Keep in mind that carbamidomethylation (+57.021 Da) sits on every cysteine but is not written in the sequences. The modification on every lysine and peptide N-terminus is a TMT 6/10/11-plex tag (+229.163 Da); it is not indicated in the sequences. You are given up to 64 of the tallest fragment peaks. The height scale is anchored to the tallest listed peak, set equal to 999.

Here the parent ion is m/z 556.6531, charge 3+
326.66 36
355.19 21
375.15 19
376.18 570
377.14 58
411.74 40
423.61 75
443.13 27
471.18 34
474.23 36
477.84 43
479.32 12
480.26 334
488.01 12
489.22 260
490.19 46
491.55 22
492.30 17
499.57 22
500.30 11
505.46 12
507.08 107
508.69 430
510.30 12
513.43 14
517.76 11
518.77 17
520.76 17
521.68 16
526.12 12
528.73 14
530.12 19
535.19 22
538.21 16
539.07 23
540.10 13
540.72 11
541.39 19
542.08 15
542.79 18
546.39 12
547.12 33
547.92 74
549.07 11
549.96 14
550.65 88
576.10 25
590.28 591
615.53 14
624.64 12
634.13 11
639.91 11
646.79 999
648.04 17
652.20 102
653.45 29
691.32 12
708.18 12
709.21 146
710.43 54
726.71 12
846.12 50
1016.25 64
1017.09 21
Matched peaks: y1 +K 376.18; y3 +YL 652.20; y3^2 326.66; y4 +G 709.21; y4^2 355.19; y5^2 +L 411.74; b5 846.12; b5^2 423.61; b6^2 +L 480.26; b7 +G 1016.25; b7^2 508.69; b9^2 +YL 646.79; b7-H2O^2 499.57; y2 or b2 489.22; y8^2 or b8^2 590.28; precursor-H2O^3 550.65; y1 iso1 377.14; b7 iso1 1017.09
Best candidate: CVEEVLGYLK
Confidence: confident, 99%
Not ruled out: none close
Mods: only the fixed ones | Calculated mass: 1666.9370 Da | Measured neutral mass: 1666.937 Da

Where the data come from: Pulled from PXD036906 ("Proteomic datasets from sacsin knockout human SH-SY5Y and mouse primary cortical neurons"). Sample: Mus musculus. Cleaved with trypsin. Fragmentation by CID. Fragment tolerance: 0.5 m/z.